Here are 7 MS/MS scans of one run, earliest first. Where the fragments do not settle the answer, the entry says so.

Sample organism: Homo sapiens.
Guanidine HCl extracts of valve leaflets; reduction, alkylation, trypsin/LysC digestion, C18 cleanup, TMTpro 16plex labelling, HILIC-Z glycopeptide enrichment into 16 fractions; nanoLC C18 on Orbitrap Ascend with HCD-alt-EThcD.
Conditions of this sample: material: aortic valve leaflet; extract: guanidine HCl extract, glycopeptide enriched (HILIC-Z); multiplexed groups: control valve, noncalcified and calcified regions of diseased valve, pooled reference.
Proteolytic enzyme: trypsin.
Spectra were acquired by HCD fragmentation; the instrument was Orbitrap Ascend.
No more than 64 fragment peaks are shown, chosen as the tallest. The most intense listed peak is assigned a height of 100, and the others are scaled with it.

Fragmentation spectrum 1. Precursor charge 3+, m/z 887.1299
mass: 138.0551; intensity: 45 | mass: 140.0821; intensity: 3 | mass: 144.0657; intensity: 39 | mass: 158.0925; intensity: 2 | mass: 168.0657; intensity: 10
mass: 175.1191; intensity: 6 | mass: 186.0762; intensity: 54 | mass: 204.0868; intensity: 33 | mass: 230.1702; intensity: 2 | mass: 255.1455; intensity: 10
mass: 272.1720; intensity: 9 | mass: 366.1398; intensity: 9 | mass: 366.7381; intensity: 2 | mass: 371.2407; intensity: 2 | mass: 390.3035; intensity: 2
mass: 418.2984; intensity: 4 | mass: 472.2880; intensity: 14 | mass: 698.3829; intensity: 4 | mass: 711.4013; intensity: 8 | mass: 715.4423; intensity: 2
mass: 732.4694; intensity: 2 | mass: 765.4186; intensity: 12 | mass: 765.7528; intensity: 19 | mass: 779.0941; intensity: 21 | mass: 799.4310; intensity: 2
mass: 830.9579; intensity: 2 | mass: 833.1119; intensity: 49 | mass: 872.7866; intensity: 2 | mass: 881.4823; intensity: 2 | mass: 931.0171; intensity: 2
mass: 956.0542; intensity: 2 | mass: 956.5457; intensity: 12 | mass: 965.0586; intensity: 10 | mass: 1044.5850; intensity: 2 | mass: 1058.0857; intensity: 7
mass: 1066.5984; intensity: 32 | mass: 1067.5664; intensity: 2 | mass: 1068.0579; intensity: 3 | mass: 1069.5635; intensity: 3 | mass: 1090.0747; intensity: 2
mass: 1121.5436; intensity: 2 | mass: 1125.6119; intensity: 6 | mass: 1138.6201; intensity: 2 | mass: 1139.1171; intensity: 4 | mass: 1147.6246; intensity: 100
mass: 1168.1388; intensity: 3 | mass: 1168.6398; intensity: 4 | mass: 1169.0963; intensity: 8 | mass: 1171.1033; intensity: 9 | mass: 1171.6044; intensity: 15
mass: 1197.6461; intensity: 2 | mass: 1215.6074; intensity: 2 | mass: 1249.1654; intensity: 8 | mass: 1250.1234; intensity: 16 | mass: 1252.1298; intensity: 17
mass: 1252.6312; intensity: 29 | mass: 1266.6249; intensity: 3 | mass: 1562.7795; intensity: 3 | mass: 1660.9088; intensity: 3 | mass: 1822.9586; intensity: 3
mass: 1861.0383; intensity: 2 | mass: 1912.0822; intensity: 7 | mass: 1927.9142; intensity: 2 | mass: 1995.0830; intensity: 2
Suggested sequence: (tmtpro)-NFC(cam)LGTK(tmtpro)EVPR plus an N-glycan near 730 Da; its composition is open - fairly high
Matched peaks: 138.0551 [HexNAc fragment], 144.0657 [HexNAc fragment], 158.0925 [y1-NH3], 168.0657 [HexNAc-2H2O], 175.1191 [y1], 186.0762 [HexNAc-H2O], 204.0868 [HexNAc], 255.1455 [y2-NH3], 272.1720 [y2], 366.1398 [HexHexNAc], 371.2407 [y3], 711.4013 [Y1³⁺], 779.0941 [Y2³⁺], 833.1119 [Y3³⁺], 965.0586 [Y0²⁺], 1066.5984 [Y1²⁺], 1168.1388 [Y2²⁺], 1168.6398 [Y2²⁺ M+1], 1249.1654 [Y3²⁺]

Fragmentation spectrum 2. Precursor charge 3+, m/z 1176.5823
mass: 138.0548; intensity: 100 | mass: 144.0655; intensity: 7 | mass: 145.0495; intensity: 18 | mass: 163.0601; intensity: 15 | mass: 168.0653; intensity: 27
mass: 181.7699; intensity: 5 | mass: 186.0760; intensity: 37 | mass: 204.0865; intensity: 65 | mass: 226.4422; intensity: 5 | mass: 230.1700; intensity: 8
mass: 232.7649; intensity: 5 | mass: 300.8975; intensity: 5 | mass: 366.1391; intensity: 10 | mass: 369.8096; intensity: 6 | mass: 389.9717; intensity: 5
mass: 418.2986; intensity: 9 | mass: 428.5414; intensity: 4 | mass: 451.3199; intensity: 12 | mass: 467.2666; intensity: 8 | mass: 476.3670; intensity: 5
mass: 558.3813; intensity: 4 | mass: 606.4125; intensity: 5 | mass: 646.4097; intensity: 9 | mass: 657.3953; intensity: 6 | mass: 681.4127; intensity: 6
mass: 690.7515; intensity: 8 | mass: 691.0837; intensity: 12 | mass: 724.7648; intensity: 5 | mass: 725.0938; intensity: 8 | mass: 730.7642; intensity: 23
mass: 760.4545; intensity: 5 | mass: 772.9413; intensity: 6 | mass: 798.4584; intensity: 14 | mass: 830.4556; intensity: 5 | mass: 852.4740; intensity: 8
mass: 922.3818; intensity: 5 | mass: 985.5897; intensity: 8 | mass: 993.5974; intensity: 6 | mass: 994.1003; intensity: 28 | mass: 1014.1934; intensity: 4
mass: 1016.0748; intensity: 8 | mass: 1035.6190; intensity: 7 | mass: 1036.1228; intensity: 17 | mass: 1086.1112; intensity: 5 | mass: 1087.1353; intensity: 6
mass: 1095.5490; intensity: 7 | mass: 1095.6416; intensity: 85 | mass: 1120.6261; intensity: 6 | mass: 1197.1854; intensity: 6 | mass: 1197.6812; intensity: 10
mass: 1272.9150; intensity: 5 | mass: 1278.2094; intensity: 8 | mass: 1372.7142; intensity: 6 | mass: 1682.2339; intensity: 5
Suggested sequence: (tmtpro)-LIDNN(HexNAc2Hex7)K(tmtpro)TEK(tmtpro) - fairly high
PTMs: a TMTpro tag on the N-terminus, an N-glycan of composition HexNAc2Hex7 on N5, a TMTpro tag on K6 and a TMTpro tag on K9
Calculated monoisotopic mass: 3526.7216 Da
Precursor mass error: +1.0 ppm
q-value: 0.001
Protein match: Prosaposin (PSAP, P07602)
Protein's organism: Homo sapiens
Order not shown by the fragments: I2-D3, N5-K6, T7-E8
Matched peaks: 138.0548 [HexNAc fragment], 144.0655 [HexNAc fragment], 168.0653 [HexNAc-2H2O], 186.0760 [HexNAc-H2O], 204.0865 [HexNAc], 366.1391 [HexHexNAc], 418.2986 [b1], 451.3199 [y1], 646.4097 [b3], 681.4127 [y3], 730.7642 [Y1³⁺], 760.4545 [b4], 798.4584 [Y2³⁺], 852.4740 [Y3³⁺], 994.1003 [Y0²⁺], 1095.6416 [Y1²⁺], 1197.1854 [Y2²⁺], 1197.6812 [Y2²⁺ M+1], 1278.2094 [Y3²⁺]

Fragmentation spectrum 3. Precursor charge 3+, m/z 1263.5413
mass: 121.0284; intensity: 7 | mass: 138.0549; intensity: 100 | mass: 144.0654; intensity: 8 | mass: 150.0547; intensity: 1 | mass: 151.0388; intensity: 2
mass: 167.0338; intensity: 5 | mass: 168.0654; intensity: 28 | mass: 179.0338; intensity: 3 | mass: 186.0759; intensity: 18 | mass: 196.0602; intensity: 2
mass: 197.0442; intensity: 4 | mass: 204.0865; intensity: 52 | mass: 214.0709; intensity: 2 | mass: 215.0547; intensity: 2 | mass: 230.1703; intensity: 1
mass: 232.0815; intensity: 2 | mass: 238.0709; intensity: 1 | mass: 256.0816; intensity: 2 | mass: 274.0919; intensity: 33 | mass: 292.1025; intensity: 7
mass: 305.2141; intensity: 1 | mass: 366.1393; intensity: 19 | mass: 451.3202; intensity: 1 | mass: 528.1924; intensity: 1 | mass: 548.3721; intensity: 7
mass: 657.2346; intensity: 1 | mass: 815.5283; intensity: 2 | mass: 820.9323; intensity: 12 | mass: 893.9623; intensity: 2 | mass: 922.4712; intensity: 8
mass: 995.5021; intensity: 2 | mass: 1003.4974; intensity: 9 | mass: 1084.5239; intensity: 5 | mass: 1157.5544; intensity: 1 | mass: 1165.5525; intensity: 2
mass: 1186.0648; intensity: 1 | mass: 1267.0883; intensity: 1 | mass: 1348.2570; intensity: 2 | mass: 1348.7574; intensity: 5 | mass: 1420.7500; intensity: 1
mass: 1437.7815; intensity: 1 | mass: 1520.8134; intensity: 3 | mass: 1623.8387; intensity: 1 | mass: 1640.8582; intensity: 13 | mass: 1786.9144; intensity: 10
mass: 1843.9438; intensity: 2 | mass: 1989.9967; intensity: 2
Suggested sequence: unassigned

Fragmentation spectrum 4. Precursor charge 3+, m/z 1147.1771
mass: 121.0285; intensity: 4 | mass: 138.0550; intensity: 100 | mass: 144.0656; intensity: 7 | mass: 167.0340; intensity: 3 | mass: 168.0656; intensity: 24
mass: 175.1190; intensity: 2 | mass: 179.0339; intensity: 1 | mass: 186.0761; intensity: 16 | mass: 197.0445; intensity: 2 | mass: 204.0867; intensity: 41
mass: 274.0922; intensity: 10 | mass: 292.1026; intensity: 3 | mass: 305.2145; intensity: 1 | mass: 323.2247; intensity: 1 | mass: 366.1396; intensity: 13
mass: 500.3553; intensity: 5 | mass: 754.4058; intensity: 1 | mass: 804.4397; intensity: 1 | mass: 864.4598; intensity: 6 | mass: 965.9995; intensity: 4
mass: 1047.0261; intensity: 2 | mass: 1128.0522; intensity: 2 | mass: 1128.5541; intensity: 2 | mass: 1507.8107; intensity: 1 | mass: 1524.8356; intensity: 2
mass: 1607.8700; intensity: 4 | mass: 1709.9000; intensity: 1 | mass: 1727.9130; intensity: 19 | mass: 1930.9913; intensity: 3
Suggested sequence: (tmtpro)-N(HexNAc4Hex5NeuAc1)FTENDLLVR with an M+1 precursor - fairly high
PTMs: a TMTpro tag on the N-terminus and an N-glycan of composition HexNAc4Hex5NeuAc1 on N1
Calculated monoisotopic mass: 3437.5039 Da
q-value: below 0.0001
Protein match: Prothrombin (F2, P00734)
Protein's organism: Homo sapiens
Order not shown by the fragments: N1-D6, L7-V9
Matched peaks: 138.0550 [HexNAc fragment], 144.0656 [HexNAc fragment], 168.0656 [HexNAc-2H2O], 175.1190 [y1], 186.0761 [HexNAc-H2O], 204.0867 [HexNAc], 274.0922 [NeuAc-H2O], 292.1026 [NeuAc], 305.2145 [whole tag], 366.1396 [HexHexNAc], 500.3553 [y4], 864.4598 [Y1²⁺], 965.9995 [Y2²⁺], 1047.0261 [Y3²⁺], 1128.0522 [Y4²⁺], 1128.5541 [Y4²⁺ M+1], 1524.8356 [Y0], 1727.9130 [Y1], 1930.9913 [Y2]

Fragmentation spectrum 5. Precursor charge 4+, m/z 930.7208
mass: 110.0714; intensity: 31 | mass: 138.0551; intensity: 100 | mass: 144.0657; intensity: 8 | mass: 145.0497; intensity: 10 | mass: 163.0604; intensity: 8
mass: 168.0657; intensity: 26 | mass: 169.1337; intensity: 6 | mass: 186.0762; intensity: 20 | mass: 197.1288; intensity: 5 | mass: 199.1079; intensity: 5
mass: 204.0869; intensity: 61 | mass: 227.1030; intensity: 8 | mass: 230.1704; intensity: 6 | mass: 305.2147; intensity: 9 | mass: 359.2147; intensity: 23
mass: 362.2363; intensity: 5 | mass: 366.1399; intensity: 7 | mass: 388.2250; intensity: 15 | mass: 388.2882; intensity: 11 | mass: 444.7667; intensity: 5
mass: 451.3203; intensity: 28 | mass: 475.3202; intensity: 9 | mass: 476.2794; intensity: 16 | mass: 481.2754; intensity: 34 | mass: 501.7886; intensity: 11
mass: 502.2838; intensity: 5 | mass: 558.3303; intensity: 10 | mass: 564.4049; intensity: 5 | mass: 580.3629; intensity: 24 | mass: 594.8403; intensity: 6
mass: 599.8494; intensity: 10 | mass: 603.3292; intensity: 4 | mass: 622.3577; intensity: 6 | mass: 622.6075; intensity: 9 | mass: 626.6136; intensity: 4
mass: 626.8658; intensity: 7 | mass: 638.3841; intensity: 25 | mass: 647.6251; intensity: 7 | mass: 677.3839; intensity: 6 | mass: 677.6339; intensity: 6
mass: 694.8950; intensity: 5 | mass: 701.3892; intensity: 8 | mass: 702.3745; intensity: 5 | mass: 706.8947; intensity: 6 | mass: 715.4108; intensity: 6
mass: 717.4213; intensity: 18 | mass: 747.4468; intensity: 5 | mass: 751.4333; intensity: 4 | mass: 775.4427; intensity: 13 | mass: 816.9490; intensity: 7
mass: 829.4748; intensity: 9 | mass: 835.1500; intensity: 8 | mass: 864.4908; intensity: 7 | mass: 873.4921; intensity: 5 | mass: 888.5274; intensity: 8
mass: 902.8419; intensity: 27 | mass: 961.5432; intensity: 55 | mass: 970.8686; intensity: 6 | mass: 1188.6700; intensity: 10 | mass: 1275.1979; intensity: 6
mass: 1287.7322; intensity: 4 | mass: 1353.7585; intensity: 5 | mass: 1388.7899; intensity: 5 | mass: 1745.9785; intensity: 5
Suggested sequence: (tmtpro)-GLYHLN(HexNAc2Hex5)LTVGGIPFHEK(tmtpro) - fairly high
PTMs: a TMTpro tag on the N-terminus, an N-glycan of composition HexNAc2Hex5 on N6 and a TMTpro tag on K17
Calculated monoisotopic mass: 3718.8473 Da
Precursor mass error: +1.8 ppm
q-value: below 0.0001
Protein match: Growth arrest-specific protein 6 (GAS6, Q14393)
Protein's organism: Homo sapiens
Order not shown by the fragments: none
Matched peaks: 110.0714 [immonium H], 138.0551 [HexNAc fragment], 144.0657 [HexNAc fragment], 168.0657 [HexNAc-2H2O], 186.0762 [HexNAc-H2O], 204.0869 [HexNAc], 305.2147 [whole tag], 359.2147 [y3²⁺], 362.2363 [b1], 366.1399 [HexHexNAc], 388.2250 [b4²⁺], 444.7667 [b5²⁺], 451.3203 [y1], 475.3202 [b2], 481.2754 [y5²⁺], 501.7886 [b6²⁺], 558.3303 [b7²⁺], 580.3629 [y2], 594.8403 [y8²⁺], 599.8494 [b8-H2O²⁺], 626.6136 [Y0⁴⁺], 626.8658 [Y0⁴⁺ M+1], 638.3841 [b3], 677.3839 [Y1⁴⁺], 677.6339 [Y1⁴⁺ M+1], 694.8950 [y10²⁺], 706.8947 [b11-NH3²⁺], 715.4108 [b11²⁺], 717.4213 [y3], 747.4468 [a4], 751.4333 [y11²⁺], 775.4427 [b4], 835.1500 [Y0³⁺], 864.4908 [y4], 888.5274 [b5], 902.8419 [Y1³⁺], 961.5432 [y5], 1188.6700 [y8], 1287.7322 [y9], 1353.7585 [Y1²⁺], 1388.7899 [y10]

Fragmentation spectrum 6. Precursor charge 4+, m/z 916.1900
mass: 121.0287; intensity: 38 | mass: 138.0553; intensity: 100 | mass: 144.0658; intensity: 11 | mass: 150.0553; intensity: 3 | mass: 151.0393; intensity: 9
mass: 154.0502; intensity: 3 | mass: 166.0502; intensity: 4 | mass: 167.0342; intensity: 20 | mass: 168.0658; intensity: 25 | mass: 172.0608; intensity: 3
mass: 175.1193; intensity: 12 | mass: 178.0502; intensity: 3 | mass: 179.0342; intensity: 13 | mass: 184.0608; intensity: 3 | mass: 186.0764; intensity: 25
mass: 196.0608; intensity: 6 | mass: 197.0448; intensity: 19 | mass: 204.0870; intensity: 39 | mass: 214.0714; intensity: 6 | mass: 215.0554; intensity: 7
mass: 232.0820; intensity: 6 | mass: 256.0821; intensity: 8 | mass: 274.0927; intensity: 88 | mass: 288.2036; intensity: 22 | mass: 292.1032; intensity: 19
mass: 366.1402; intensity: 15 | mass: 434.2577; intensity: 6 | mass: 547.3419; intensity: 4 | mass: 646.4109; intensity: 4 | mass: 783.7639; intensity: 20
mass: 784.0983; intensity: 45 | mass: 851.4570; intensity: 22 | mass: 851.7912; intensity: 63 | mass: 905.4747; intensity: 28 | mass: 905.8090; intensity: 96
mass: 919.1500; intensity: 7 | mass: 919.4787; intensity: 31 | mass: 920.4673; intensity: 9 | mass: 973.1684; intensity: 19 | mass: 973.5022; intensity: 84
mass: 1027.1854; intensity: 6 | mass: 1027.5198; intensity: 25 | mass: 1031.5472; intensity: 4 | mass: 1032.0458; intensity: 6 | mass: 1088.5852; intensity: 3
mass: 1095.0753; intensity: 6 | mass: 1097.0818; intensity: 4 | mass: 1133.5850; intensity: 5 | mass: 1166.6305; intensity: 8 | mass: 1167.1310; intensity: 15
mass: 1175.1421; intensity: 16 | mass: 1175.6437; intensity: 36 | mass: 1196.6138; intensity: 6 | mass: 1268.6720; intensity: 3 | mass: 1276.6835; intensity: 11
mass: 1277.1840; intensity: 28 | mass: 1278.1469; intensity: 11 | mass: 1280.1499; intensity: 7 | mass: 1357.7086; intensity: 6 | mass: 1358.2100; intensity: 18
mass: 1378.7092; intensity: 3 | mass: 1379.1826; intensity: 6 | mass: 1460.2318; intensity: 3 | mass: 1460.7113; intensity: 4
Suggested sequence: unidentified

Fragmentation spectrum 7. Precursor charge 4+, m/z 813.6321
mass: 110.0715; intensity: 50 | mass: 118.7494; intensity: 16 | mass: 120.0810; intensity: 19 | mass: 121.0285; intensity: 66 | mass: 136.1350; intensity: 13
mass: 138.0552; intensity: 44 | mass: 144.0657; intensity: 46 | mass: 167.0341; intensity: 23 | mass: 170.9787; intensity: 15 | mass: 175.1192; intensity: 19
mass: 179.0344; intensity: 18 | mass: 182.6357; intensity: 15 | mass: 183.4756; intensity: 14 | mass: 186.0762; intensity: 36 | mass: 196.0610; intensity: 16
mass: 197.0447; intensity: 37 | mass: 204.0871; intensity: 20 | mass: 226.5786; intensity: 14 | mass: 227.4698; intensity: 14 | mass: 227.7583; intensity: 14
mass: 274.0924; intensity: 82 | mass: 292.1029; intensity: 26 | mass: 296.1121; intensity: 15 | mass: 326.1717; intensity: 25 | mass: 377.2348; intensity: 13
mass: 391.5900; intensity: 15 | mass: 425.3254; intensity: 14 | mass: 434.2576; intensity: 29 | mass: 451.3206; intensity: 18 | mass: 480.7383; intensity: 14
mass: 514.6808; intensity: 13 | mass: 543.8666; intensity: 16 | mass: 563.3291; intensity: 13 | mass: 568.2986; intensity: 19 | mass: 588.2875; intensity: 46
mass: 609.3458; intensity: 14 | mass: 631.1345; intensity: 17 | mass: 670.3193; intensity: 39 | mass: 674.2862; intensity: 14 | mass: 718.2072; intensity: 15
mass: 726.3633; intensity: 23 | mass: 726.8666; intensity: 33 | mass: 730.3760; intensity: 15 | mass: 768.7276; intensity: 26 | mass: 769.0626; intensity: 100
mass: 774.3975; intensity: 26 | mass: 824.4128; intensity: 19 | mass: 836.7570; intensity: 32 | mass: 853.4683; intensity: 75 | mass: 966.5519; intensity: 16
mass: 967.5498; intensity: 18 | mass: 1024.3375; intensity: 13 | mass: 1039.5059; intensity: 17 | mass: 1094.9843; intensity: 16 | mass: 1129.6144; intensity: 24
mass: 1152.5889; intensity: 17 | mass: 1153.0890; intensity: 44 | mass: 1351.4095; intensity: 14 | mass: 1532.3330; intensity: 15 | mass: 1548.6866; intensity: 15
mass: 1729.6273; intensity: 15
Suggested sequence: (tmtpro)-EPQDTYHYLPFSLPHR plus O-linked sugar of composition HexNAc1Hex1NeuAc2 (+947.323 Da), site not determined - fairly high
Matched peaks: 110.0715 [immonium H], 120.0810 [immonium F], 138.0552 [HexNAc fragment], 144.0657 [HexNAc fragment], 175.1192 [y1], 186.0762 [HexNAc-H2O], 204.0871 [HexNAc], 274.0924 [NeuAc-H2O], 292.1029 [NeuAc], 434.2576 [b1], 588.2875 [b7²⁺], 609.3458 [y5], 726.3633 [b9²⁺], 726.8666 [b9²⁺ M+1], 768.7276 [Y0³⁺], 774.3975 [b4], 853.4683 [y7], 966.5519 [y8], 967.5498 [y8 M+1], 1129.6144 [y9], 1152.5889 [Y0²⁺], 1153.0890 [Y0²⁺ M+1]